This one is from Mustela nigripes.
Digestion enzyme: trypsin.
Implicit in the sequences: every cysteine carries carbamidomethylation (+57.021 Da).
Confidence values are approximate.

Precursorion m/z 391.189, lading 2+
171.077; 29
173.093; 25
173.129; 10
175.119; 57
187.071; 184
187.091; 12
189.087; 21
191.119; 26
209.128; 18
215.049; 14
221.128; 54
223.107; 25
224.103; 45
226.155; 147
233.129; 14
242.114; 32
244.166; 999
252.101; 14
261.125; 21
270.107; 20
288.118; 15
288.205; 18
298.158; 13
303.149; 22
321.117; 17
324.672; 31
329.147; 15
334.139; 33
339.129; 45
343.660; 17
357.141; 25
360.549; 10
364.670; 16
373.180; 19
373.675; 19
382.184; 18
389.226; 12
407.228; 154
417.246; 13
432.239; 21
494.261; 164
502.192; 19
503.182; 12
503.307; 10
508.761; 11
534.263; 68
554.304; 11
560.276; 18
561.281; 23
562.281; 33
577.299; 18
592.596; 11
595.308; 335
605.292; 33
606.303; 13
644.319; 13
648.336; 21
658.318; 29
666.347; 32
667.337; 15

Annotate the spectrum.
y2 244.17; y3 407.23; y4 494.26; y5 595.31; y5 2+ 298.16; y6 666.35; b2 187.07; b3 288.12; y2-H2O 226.16; y5-H2O 577.30; y6-H2O 648.34; y6-H2O 2+ 324.67; b3-H2O 270.11; b4-H2O 357.14; parent-H2O 2+ 382.18; internal-TS-H2O 171.08; internal-AT 173.09; internal-TS 189.09; internal-YP-CO 233.13; internal-YP 261.13

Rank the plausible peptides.
DATSYPK
P(correct): 98%
Not ruled out: -

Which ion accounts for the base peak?
You are looking at y2 at m/z 244.166, which corresponds to the last 2 residues (PK), charge 1+.

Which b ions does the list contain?
b2 and b3.

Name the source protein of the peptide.
Carboxylic ester hydrolase (CES5A, M3XWF1, Mustela putorius), residues 86 to 92 (other genes whose proteins hold it: 1).